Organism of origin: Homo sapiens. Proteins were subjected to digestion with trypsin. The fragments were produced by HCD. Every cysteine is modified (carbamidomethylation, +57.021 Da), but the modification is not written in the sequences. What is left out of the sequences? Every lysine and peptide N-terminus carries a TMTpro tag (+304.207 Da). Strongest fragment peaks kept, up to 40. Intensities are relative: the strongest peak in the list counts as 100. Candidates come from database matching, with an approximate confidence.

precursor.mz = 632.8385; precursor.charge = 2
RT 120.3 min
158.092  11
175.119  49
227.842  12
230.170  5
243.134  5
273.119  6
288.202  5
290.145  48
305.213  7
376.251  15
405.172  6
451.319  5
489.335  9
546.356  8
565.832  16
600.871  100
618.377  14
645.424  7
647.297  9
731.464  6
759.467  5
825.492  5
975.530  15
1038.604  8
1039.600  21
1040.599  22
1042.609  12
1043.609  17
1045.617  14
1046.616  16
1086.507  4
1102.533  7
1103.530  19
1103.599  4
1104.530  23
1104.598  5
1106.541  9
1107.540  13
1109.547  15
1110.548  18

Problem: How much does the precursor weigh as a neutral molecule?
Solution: 1263.662 Da. Working: subtract the proton mass 1.00728 from the m/z, then multiply by 2.

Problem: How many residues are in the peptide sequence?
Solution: Number of residues: 8.

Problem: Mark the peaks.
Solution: y(1) at 175.119 | y(2) at 290.145 | y(3) at 405.172 | y(5) at 647.297 | b(1) at 376.251 | b(2) at 489.335 | b(3) at 618.377 | b(4) at 731.464 | b(6) at 975.530 | y(1)-17 at 158.092 | y(2)-17 at 273.119 | cleaved tag at 305.213

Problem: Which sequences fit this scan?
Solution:
- ALELEN(deam)DR	99%

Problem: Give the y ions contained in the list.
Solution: y1, y2, y3 and y5.

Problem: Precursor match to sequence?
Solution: The error is -0.5 ppm relative to the theoretical m/z of 632.8388.